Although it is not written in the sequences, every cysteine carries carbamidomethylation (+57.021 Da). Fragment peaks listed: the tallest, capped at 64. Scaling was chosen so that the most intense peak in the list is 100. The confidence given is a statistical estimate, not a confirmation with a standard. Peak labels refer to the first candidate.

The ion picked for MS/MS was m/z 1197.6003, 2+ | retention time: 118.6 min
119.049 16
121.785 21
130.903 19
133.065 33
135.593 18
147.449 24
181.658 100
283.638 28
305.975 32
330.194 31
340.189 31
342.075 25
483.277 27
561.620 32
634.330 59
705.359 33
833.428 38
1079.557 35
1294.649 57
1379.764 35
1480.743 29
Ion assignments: 634.330 [y5], 705.359 [y6], 833.428 [y7], 1079.557 [y9], 1294.649 [y12], 1480.743 [y13], 340.189 [internal PEL]
Suggested sequence: DLAPELAGFWTGGFVQAPFNTR
Confidence: probable
Alternative assignments: none
Modified residues: none
Molecular formula: C112H160N28O31
Precursor mass error: +2.3 ppm
Matched intensity: 39%
Bonds covered: 6 of 21
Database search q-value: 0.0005
Protein match: Trans-acting enoyl reductase (Rv2953, P9WGV5)
Location: 235-256
Protein's organism: Mycobacterium tuberculosis
Observed mass: 2393.186 Da
Order taken from the database: D1-F9, T11-G13, F14-V15, P18-R22

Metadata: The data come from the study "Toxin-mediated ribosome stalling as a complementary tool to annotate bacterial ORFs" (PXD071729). The sample derives from Mycobacterium tuberculosis H37Rv. Proteins were digested with trypsin. Instrument | Orbitrap Eclipse.